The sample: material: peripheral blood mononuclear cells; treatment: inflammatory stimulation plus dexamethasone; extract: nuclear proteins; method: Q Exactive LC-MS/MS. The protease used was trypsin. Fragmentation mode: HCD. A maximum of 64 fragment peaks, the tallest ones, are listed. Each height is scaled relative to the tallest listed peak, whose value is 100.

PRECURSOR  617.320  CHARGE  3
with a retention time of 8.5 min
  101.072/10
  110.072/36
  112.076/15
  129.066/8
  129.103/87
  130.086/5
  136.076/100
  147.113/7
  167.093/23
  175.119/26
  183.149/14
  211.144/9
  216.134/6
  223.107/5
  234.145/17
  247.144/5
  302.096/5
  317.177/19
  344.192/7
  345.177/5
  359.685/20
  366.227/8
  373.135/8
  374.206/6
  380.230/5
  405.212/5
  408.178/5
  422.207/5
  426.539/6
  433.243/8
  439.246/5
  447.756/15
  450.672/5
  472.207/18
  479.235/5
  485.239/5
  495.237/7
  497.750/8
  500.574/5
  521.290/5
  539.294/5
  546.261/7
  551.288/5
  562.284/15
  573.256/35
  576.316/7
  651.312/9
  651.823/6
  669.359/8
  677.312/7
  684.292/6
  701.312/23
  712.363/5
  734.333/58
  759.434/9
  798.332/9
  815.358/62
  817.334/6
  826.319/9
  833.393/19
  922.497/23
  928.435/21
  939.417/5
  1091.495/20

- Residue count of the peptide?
  A total of 14 residues.

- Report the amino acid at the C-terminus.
  R, that is, arginine.

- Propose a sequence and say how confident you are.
  KKEYPLYINQTC(cam)HR
How sure: 99%

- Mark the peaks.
  101.072 immonium Q, 110.072 immonium H, 129.103 b2++, 136.076 immonium Y, 175.119 y1, 183.149 int PL-CO, 211.144 int PL, 374.206 int YPL, 380.230 b6++, 408.178 y6++, 472.207 y3, 546.261 y8++, 573.256 y4, 651.312 y10++, 684.292 y5-NH3, 701.312 y5, 759.434 b6, 798.332 y6-NH3, 815.358 y6, 922.497 b7, 928.435 y7, 1091.495 y8

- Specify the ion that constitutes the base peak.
  The signal at m/z 136.076 corresponds to immonium Y, namely the immonium ion of tyrosine.

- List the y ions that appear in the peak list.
  y1, y3, y4, y5, y6, y7, y8 and y10.

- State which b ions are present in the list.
  b2, b6 and b7.

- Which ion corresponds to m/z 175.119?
  m/z 175.119 is labelled y1, which refers to the last residue (R), charge 1+.